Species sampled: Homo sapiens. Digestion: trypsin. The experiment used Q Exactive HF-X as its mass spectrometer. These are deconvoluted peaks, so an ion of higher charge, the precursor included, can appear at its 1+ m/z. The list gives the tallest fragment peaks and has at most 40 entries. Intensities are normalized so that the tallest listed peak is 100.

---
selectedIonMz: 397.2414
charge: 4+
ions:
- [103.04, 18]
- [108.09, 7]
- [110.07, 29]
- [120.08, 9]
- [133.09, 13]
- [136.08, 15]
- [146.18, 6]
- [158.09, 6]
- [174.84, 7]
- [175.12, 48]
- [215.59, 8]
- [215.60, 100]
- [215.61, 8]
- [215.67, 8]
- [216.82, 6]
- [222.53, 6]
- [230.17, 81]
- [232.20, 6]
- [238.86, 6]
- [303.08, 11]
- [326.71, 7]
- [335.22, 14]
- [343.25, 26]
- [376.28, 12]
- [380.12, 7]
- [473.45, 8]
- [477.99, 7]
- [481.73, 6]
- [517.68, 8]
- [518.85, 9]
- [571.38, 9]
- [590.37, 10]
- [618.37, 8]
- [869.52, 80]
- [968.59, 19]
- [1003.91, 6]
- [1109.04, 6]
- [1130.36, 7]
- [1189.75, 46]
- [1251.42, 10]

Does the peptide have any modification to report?
Yes. Reportable: a TMT 6/10/11-plex tag on the N-terminus and a TMT 6/10/11-plex tag on K9.

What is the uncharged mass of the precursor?
Mass (neutral) 1584.936 Da, computed as (m/z − 1.00728) × 4.

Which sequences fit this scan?
[+229.1629]-LTSSVAEHK[+229.1629]R
Assignment confidence: almost certain
Other contenders: none

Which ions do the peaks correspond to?
y1 (175.12), y3++ (335.22), y5 (869.52), y6 (968.59), b1 (343.25), b4 (618.37), y1-NH3 (158.09), y3-NH3++ (326.71), a4 (590.37), H immonium (110.07), intact tag (230.17)

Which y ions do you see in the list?
y1, y3, y5 and y6.

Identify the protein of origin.
Supervillin (SVIL, O95425), residues 1341 to 1350.

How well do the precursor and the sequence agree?
The error is +0.7 ppm relative to the theoretical m/z of 397.2411.